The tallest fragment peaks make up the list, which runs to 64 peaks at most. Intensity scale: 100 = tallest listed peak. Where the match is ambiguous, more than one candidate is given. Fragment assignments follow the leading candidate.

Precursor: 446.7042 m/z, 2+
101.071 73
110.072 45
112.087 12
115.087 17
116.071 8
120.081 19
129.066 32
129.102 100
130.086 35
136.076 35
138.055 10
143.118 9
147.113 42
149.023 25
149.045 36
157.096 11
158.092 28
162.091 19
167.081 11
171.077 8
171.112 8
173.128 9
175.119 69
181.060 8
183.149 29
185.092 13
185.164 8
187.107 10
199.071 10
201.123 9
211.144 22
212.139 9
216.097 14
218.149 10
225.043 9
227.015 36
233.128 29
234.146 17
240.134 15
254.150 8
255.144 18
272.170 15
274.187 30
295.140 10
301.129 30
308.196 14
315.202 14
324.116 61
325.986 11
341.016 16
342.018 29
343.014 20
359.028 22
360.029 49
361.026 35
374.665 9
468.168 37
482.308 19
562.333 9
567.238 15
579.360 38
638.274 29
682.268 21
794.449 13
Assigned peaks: y1 at 175.119, y2 at 324.116, y4 at 567.238, y5 at 682.268, b2 at 211.144, y1-NH3 at 158.092, a2 at 183.149, imm. R-NH3 at 112.087
Interpretation: LPDKDC[Methylthio]R
Probability: 0.90
Also possible: nothing close
Mods: methylthio (MMTS) blocking on C6
Chemical formula: C35H61N11O12S2
Calculated mass: 891.3943 Da
Protein match: Cofilin-1 (CFL1, P23528)
Location: 75-81
Neutral mass: 891.394 Da
Termini: one end was not made by the enzyme
Residues whose order the peaks leave open: L1-P2, K4-D5

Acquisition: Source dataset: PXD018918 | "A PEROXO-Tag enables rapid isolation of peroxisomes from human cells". Sampled organism(s): Homo sapiens. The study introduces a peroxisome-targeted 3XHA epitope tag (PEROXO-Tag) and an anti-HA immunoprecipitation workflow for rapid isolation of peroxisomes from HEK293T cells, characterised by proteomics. Sample conditions: strain: HEK293T; material: whole-cell lysate; extract: none (whole-cell digest); pool: Control-PEROXO and HA-PEROXO cells combined, high pH fractionated. The peptides result from digestion with trypsin. Spectrometer: Q Exactive HF-X.